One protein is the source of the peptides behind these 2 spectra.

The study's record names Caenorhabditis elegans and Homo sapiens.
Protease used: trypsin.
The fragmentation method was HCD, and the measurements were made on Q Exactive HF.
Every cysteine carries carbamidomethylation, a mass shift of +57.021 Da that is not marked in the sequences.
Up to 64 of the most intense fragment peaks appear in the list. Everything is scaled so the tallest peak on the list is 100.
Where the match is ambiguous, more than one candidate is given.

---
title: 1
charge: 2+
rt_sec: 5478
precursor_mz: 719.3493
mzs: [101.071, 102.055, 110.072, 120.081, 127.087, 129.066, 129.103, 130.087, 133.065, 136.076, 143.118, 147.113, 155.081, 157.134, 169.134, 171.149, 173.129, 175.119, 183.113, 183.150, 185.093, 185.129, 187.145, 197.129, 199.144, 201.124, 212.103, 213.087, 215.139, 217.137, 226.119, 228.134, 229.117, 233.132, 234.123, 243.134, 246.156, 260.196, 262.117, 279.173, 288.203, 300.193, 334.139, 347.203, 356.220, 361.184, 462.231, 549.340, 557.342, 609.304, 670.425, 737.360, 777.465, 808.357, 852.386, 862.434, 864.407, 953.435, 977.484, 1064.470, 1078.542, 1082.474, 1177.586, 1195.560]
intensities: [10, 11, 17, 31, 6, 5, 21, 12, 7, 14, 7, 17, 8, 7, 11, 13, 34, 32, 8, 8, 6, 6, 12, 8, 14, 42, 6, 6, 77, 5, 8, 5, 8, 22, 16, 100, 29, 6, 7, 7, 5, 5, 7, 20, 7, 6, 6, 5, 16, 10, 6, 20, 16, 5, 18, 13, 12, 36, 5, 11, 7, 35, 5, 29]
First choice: IEIETDQFDTAR - 99%
Marked peaks:
* 101.071 = immonium Q
* 102.055 = immonium E
* 120.081 = immonium F
* 175.119 = y(1)
* 215.139 = a(2)
* 243.134 = b(2)
* 246.156 = y(2)
* 347.203 = y(3)
* 356.220 = b(3)
* 462.231 = y(4)
* 609.304 = y(5)
* 737.360 = y(6)
* 852.386 = y(7)
* 953.435 = y(8)
* 1064.470 = y(9)-H2O
* 1082.474 = y(9)
* 1195.560 = y(10)

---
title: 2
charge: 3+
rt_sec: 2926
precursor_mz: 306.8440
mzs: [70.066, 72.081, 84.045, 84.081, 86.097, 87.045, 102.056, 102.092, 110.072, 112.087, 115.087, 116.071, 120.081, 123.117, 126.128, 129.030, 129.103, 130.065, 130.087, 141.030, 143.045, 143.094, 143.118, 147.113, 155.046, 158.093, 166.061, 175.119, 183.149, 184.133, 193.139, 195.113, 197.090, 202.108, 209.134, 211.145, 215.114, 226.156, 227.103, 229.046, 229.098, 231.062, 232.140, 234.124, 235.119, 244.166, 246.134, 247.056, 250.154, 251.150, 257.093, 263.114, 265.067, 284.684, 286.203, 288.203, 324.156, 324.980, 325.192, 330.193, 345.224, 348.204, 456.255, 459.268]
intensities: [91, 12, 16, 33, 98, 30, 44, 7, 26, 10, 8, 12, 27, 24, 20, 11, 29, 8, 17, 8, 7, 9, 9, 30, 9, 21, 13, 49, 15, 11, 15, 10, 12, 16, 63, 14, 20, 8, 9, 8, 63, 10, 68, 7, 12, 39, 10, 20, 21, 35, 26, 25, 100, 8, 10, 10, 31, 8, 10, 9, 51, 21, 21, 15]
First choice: LHPPELGR - 98%
Marked peaks:
* 70.066 = immonium P
* 84.045 = immonium E-H2O
* 86.097 = immonium L/I
* 102.056 = immonium E
* 110.072 = immonium H
* 112.087 = immonium R-NH3
* 158.093 = y(1)-NH3
* 175.119 = y(1)
* 215.114 = y(2)-NH3
* 232.140 = y(2)
* 251.150 = b(2)
* 324.156 = int. PPE
* 330.193 = b(3)-H2O
* 345.224 = y(3)
* 348.204 = b(3)
* 456.255 = y(4)-H2O

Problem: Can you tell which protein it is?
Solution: Pre-mRNA-processing factor 6 (prp-6, Q9GRZ2, Caenorhabditis elegans).

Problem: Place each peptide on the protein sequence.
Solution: LHPPELGR (378-385), IEIETDQFDTAR (678-689).

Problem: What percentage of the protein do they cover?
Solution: The sequence coverage is 20 of 968 residues, equal to 2%.